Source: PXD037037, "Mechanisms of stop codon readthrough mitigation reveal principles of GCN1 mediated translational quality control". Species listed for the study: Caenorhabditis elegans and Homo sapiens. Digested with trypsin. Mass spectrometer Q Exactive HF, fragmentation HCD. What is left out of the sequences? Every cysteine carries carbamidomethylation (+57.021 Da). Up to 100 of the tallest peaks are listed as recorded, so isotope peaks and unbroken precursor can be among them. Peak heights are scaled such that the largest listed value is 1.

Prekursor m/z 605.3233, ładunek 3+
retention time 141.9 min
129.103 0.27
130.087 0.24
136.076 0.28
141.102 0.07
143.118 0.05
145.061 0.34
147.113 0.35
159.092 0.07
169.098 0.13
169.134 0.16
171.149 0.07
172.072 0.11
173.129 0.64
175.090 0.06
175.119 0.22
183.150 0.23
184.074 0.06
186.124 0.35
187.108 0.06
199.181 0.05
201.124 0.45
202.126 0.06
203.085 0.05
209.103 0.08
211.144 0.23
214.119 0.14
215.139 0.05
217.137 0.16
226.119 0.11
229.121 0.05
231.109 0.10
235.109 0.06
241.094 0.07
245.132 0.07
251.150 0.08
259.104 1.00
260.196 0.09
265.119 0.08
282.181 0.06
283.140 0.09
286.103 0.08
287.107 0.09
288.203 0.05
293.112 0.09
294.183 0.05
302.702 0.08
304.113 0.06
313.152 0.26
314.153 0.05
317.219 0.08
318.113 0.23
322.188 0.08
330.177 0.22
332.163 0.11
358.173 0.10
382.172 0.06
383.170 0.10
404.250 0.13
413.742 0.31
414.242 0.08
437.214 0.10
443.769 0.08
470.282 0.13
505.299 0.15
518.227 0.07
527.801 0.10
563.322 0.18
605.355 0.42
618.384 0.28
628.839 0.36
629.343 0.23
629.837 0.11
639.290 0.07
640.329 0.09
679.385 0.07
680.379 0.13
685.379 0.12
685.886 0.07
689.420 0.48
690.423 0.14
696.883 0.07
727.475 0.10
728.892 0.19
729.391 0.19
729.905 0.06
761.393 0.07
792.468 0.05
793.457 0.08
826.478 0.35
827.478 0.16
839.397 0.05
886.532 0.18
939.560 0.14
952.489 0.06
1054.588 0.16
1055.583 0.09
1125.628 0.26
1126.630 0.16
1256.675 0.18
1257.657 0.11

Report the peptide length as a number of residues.
Its length is 18 residues.

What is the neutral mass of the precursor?
1812.948 Da, where the mass equals 3 times (m/z − 1.00728).

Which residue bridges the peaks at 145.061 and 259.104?
The spacing of 114.043 matches asparagine (N), whose residue mass is 114.043.

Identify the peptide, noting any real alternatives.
{"SGNVSLMADLHALTSGLK": 0.99}

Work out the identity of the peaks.
  129.10 y1-H2O
  130.09 y1-NH3
  145.06 b2
  147.11 y1
  169.10 int VS-H2O
  172.07 int GN
  173.13 int SL-CO
  175.09 int MA-CO
  186.12 int NV-CO
  187.11 int VS
  201.12 int SL
  202.13 int SL 13C
  203.09 int MA
  209.10 int HA
  214.12 int NV
  215.14 int LT
  217.14 int LM-CO
  231.11 a3
  241.09 b3-H2O
  245.13 int LM
  251.15 int LH
  259.10 b3
  260.20 y2
  314.15 int SLM-H2O
  317.22 y3
  318.11 int MAD
  322.19 int LHA
  330.18 a4
  332.16 int SLM
  358.17 b4
  404.25 y4
  413.74 y8^2
  414.24 y8^2 13C
  437.21 int ADLH
  470.28 y9^2
  505.30 y5
  527.80 y10^2
  563.32 y11^2
  618.38 y6
  628.84 y12^2
  629.34 y12^2 13C
  685.38 y13^2
  685.89 y13^2 13C
  689.42 y7
  690.42 y7 13C
  728.89 y14^2
  729.39 y14^2 13C
  826.48 y8
  827.48 y8 13C
  939.56 y9
  1054.59 y10
  1055.58 y10 13C
  1125.63 y11
  1126.63 y11 13C
  1256.68 y12

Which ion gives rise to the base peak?
At m/z 259.104: b3, corresponding to the first 3 residues (SGN), charge 1+.

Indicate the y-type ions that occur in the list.
y1, y2, y3, y4, y5, y6, y7, y8, y9, y10, y11, y12, y13 and y14.